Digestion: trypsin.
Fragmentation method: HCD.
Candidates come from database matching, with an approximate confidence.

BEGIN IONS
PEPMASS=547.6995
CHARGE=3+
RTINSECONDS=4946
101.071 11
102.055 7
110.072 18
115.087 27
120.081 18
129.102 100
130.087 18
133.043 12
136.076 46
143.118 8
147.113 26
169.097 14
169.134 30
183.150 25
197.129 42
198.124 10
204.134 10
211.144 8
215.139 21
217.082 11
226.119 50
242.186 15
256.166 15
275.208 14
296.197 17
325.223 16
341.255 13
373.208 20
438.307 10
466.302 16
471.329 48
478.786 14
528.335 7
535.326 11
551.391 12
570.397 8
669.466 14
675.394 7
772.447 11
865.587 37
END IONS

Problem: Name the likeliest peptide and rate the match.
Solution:
1. IKVPIPQPVVVPVKK | 0.99

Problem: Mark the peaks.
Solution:
- 147.113: y1
- 275.208: y2
- 471.329: y4
- 570.397: y5
- 669.466: y6
- 865.587: y8
- 242.186: b2
- 341.255: b3
- 438.307: b4
- 551.391: b5
- 129.102: y1-H2O
- 130.087: y1-NH3
- 211.144: b4-NH3++
- 296.197: int(PVV)
- 325.223: int(KVP)
- 101.071: imm Q

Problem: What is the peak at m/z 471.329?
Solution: m/z 471.329 corresponds to y4, i.e. the last 4 residues (PVKK), charge 1+.

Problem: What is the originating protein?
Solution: MKIAA0044 protein (Ppp2r5c, Q6ZQK4), residues 67 to 81.

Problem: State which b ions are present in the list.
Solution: b2, b3, b4 and b5.